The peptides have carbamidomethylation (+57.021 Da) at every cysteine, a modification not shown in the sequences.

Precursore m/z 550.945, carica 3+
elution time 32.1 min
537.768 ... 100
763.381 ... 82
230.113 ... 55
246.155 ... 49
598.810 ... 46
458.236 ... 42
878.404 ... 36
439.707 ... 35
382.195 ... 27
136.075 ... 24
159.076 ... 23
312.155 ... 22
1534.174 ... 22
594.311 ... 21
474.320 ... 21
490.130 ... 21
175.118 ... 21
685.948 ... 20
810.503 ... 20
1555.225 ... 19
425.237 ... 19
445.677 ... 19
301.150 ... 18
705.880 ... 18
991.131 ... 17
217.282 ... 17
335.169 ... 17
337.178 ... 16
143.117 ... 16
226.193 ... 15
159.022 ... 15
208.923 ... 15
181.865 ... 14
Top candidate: TGAAYLPVDPAHPDAR (near certain)
Elemental formula: C73H111N21O23; Calculated monoisotopic mass: 1649.8162 Da; Explained intensity: 62%; Protein match: Linear gramicidin synthetase subunit D (mps2, Q3L891); Location: 114-129; Taxon: Mycolicibacterium smegmatis; Order taken from the database: T1-G2, P7-V8, P10-H12, P13-D14
Assignments: 136.075 = immonium Y, 159.076 = b2+, 175.118 = y1+, 230.113 = b3+, 246.155 = y2+, 301.150 = b4+, 312.155 = int PVD, 382.195 = y7++, 425.237 = int LPVD, 439.707 = y8++, 458.236 = y4+, 537.768 = y10++, 594.311 = y11++, 763.381 = y7+, 878.404 = y8+

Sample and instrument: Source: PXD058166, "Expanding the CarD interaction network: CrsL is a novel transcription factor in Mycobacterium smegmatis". The origin of the sample is Mycolicibacterium smegmatis. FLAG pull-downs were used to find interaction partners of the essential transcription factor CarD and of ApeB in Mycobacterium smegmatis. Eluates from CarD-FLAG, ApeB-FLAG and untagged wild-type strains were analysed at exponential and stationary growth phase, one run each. Recorded for this sample: material: cells; genotype: CarD-FLAG; treatment: anhydrotetracycline induction; dose: 1 ng/mL anhydrotetracycline; time: exponential phase (6 h); medium: Middlebrook 7H9 with 0.2% glycerol and 0.05% Tween 80; extract: anti-FLAG immunoprecipitation eluate. The digesting enzyme was trypsin. Instrument and fragmentation method: Orbitrap Fusion Lumos, HCD.